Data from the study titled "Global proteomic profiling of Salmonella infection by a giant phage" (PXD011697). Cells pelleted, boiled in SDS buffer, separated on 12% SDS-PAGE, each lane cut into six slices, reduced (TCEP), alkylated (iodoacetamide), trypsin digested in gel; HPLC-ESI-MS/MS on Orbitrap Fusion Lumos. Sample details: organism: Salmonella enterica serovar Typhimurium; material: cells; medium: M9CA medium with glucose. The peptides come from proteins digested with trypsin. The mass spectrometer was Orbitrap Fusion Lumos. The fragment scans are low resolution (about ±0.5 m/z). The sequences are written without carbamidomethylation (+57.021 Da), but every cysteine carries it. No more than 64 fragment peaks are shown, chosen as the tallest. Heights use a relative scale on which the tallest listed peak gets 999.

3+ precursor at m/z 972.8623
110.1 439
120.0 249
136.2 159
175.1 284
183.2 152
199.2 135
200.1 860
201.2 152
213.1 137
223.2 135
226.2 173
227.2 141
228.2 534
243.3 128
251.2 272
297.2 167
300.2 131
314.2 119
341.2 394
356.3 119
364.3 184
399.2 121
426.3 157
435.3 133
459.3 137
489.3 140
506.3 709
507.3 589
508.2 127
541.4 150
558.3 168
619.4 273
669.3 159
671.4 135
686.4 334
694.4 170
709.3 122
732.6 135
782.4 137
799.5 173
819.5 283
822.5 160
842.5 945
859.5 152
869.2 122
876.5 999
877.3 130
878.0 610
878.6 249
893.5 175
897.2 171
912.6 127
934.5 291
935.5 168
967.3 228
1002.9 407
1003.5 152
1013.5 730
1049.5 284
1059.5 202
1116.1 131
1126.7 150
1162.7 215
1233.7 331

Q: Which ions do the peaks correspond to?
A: {"y1+": 175.1, "y4+": 506.3, "y5+": 619.4, "y6+": 732.6, "y7+": 819.5, "y8+": 876.5, "y9+": 1013.5, "y10+": 1126.7, "y16++": 842.5, "y17++": 878.0, "y18++": 934.5, "y19++": 1002.9, "y20++": 1059.5, "y21++": 1116.1, "b2+": 228.2, "b3+": 341.2, "b6+": 686.4, "b7+": 799.5, "b8+": 912.6, "b10+": 1162.7, "b11+": 1233.7, "y4-NH3+": 489.3, "b7-NH3+": 782.4, "a2+": 200.1, "b6-NH3+ or y19+++": 669.3, "y8-NH3+ or y24+++": 859.5, "b9+ or b20++": 1049.5, "imm(H)": 110.1, "imm(F)": 120.0, "imm(Y)": 136.2, "y8+ iso1": 877.3}

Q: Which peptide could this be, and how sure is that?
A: NLLSEEILHLAPAGAFNLHGSLLPAYR
Estimated confidence: 99%

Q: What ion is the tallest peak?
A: The ion observed at m/z 876.5 is y8+. It represents the last 8 residues (GSLLPAYR), charge 1+.

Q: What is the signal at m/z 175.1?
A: For m/z 175.1, the assignment is y1+: the last residue (R), charge 1+.

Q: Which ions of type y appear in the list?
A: y1, y4, y5, y6, y7, y8, y9, y10, y16, y17, y18, y19, y20 and y21.